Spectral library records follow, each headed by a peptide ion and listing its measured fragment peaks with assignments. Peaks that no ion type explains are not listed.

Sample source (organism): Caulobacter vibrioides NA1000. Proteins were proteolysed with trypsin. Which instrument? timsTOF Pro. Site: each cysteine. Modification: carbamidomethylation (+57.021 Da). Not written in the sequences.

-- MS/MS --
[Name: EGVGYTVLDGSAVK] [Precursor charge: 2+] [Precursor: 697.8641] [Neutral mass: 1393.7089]
268.13/1721 b3-H2O+
286.14/559 b3+
304.13/633 int. GYT-H2O
317.22/626 y3+
322.14/1618 int. GYT
325.15/2308 b4-H2O+
343.16/666 b4+
404.25/585 y4+
461.27/3440 y5+
546.29/574 y11-H2O++
546.79/719 y11-NH3++
576.30/4067 y6+
589.26/1933 b6-H2O+
595.82/589 y12-H2O++
689.38/8105 y7+
706.34/626 b7+
788.45/6703 y8+
801.42/668 b8-H2O+
889.50/9999 y9+
1052.56/2141 y10+
1109.58/6078 y11+
1394.72/919 p+
How sure: firm